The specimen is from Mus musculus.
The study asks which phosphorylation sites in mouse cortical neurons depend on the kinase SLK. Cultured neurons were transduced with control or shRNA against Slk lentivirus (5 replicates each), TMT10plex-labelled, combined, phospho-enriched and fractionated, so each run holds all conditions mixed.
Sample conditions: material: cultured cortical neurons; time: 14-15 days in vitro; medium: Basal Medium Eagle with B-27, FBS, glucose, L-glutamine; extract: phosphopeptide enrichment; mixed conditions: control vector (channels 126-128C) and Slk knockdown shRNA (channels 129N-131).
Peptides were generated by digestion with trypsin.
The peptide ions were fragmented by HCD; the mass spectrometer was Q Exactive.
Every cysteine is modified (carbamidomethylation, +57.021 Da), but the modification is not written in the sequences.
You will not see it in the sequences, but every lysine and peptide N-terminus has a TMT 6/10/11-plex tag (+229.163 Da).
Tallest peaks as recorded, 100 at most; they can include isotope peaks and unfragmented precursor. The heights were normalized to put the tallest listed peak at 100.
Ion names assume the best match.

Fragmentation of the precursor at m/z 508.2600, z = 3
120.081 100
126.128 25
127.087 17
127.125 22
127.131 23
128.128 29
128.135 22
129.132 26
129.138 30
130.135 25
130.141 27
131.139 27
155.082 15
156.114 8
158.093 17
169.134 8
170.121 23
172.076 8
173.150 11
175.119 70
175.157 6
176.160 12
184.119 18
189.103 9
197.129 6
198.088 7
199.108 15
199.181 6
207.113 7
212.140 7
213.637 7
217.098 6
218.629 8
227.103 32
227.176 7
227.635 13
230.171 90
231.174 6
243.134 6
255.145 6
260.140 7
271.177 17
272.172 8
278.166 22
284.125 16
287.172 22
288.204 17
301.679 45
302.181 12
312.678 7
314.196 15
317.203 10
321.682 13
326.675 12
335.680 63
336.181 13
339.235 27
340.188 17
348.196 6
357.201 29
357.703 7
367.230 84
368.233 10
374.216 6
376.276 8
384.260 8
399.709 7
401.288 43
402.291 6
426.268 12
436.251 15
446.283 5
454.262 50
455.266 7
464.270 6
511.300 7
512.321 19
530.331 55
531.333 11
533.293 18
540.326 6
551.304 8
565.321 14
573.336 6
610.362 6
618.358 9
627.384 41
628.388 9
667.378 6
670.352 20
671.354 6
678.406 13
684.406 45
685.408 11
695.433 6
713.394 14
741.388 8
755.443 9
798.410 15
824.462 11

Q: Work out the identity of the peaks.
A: 175.119: y1 | 288.204: y2 | 401.288: y3 | 530.331: y4 | 627.384: y5 | 314.196: y5(2+) | 684.406: y6 | 755.443: y7 | 367.230: b1 | 184.119: b1(2+) | 454.262: b2 | 227.635: b2(2+) | 158.093: y1-17 | 271.177: y2-17 | 384.260: y3-17 | 512.321: y4-18 | 610.362: y5-17 | 667.378: y6-17 | 824.462: y8-98 | 436.251: b2-18 | 218.629: b2-18(2+) | 670.352: b4-98 | 335.680: b4-98(2+) | 741.388: b5-98 | 798.410: b6-98 | 399.709: b6-98(2+) | 339.235: a1 | 426.268: a2 | 573.336: a3 | 127.087: int GP-28 | 155.082: int GP | 199.108: int PE-28 | 199.181: int LL-28 | 227.103: int PE | 227.176: int LL | 243.134: int EL | 284.125: int GPE | 340.188: int PEL | 120.081: imm F | 230.171: tag ion | 126.128: reporter | 127.125: reporter | 127.131: reporter | 128.128: reporter | 128.135: reporter | 129.132: reporter | 129.138: reporter | 130.135: reporter | 130.141: reporter | 131.139: reporter | 231.174: tag ion 13C | 336.181: b4-98(2+) 13C | 368.233: b1 13C | 402.291: y3 13C | 455.266: b2 13C | 531.333: y4 13C | 628.388: y5 13C | 671.354: b4-98 13C | 685.408: y6 13C

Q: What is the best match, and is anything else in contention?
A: HSFS[Phospho]AGPELLR [0.99]

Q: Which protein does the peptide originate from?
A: Brefeldin A-inhibited guanine nucleotide-exchange protein 3 (Arfgef3, Q3UGY8), residues 2071 to 2081.

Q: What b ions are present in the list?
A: b1 and b2.

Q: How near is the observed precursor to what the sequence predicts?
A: By calculation the m/z is 508.2587, which means an error of +2.5 ppm.